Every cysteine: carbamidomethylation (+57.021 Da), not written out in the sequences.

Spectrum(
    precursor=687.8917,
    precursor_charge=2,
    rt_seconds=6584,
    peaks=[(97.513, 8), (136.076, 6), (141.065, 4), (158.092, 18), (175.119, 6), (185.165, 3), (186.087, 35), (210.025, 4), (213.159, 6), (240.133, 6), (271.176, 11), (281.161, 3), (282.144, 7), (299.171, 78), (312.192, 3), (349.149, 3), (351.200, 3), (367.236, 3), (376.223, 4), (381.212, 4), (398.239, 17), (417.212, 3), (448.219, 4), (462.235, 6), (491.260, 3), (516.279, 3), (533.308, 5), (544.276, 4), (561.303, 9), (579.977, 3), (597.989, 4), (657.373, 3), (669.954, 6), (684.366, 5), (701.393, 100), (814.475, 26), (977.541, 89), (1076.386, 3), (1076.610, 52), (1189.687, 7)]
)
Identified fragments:
ion	m/z
y1+	175.119
y4+	491.260
y6+	701.393
y6++	351.200
y7+	814.475
y8+	977.541
y9+	1076.610
y10+	1189.687
b2+	186.087
b3+	299.171
b4+	398.239
b5+	561.303
y6-NH3+	684.366
b3-H2O+	281.161
b3-NH3+	282.144
b4-NH3+	381.212
b5-NH3+	544.276
a2+	158.092
a3+	271.176
a5+	533.308
int. LV-CO	185.165
int. LV	213.159
int. PIT	312.192
int. LVY	376.223
imm. Y	136.076
Possible identities:
- NALVYIPITTNR | 99%
Modifications: none; Calculated monoisotopic mass: 1373.7667 Da; Precursor error: +1.6 ppm; Backbone bonds with an ion: 7 of 11; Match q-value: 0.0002; Precursor neutral mass: 1373.769 Da; Residues whose order the peaks leave open: N1-A2, P7-I8, T9-N11

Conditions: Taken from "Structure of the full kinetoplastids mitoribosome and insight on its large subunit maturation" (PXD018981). Species listed for the study: Leishmania tarentolae and Trypanosoma cruzi cruzi. Proteins precipitated in cold ammonium acetate/methanol, digested with trypsin, analysed by nanoLC-MS/MS on a Q Exactive Plus with EASY-nanoLC 1000, label-free. The peptides come from proteins digested with trypsin.